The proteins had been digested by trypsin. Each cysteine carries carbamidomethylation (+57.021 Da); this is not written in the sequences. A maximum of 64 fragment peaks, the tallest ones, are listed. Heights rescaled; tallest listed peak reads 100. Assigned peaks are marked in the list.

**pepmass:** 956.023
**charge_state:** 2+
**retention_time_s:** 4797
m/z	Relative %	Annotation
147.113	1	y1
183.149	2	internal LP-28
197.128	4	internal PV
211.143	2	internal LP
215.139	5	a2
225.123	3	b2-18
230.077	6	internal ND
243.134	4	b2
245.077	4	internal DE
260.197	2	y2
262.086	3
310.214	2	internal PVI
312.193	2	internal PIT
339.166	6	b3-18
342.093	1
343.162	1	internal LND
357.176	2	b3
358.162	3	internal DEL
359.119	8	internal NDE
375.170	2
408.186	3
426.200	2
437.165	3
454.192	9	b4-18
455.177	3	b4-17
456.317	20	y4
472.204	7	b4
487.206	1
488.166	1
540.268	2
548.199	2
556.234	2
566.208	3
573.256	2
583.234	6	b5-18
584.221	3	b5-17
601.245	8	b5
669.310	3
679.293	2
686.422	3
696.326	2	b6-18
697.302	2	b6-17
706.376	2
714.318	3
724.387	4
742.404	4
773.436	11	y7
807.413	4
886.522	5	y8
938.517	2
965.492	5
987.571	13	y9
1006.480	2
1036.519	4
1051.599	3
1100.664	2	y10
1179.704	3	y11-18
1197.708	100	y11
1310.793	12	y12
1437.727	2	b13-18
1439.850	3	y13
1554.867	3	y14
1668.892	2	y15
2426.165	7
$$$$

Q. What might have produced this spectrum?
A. ELNDELPITLSTEPVIK
Posterior probability: 99%

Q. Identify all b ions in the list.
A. b2, b3, b4 and b5.

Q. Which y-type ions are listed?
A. y1, y2, y4, y7, y8, y9, y10, y11, y12, y13, y14 and y15.

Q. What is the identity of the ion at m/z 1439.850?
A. Ion: y13. m/z: 1439.850. Corresponds to the last 13 residues (ELPITLSTEPVIK), charge 1+.